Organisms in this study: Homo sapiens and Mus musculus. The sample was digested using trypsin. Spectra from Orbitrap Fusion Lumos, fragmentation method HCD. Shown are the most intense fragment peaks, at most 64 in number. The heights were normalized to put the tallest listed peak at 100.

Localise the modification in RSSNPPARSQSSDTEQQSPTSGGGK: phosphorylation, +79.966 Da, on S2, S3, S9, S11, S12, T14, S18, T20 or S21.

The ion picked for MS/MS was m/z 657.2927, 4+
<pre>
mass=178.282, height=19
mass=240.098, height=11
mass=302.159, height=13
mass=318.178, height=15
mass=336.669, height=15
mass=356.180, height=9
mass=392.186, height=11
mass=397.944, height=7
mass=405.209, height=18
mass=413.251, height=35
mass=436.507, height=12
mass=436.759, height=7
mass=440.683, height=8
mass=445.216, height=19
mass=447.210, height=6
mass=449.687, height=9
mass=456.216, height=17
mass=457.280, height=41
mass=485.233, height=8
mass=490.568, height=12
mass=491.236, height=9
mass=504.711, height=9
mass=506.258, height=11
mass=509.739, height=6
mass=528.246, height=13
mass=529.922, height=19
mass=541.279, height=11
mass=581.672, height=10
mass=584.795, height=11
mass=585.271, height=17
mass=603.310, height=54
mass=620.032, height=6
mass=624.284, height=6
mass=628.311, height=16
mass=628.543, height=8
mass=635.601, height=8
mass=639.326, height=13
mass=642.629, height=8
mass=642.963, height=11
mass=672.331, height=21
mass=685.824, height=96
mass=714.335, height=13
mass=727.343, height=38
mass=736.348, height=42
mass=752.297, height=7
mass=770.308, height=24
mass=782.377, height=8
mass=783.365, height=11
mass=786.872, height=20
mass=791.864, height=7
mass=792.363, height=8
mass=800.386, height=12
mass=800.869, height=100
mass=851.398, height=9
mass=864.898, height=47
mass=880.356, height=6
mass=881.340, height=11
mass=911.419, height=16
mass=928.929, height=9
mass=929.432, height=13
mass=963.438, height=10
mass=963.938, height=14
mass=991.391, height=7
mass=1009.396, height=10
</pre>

The site of modification is S18; the peptide is RSSNPPARSQSSDTEQQS(ph)PTSGGGK. The ions y(7)^2 at 302.159, y(6) at 506.258 and y(7) at 603.310 fit S18 and not T20. S18, not S21, is consistent with y(7)^2 at 302.159, y(5) at 405.209 and y(7) at 603.310. The evidence from b(14)^2 at 736.348, b(15)^2 at 800.869 and b(16)^2 at 864.898 fits S18 and not T14.

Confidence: confident, 99%
Fragment matches:
302.159  y(7)^2
318.178  y(4)
336.669  y(8)-H3PO4^2
405.209  y(5)
440.683  y(9)-H2O^2
445.216  b(4)
449.687  y(9)^2
491.236  b(14)^3
504.711  y(10)-H2O^2
506.258  y(6)
541.279  b(10)^2
584.795  b(11)^2
603.310  y(7)
628.311  b(12)^2
639.326  b(6)
672.331  y(8)-H3PO4
685.824  b(13)^2
727.343  b(14)-H2O^2
736.348  b(14)^2
752.297  y(8)-H2O
770.308  y(8)
791.864  b(15)-H2O^2
792.363  b(15)-NH3^2
800.386  y(9)-H3PO4
800.869  b(15)^2
864.898  b(16)^2
880.356  y(9)-H2O
881.340  y(9)-NH3
928.929  b(17)^2
929.432  b(17)^2 iso1
963.438  b(18)-H3PO4^2
963.938  b(18)-H3PO4^2 iso1
1009.396  y(10)-NH3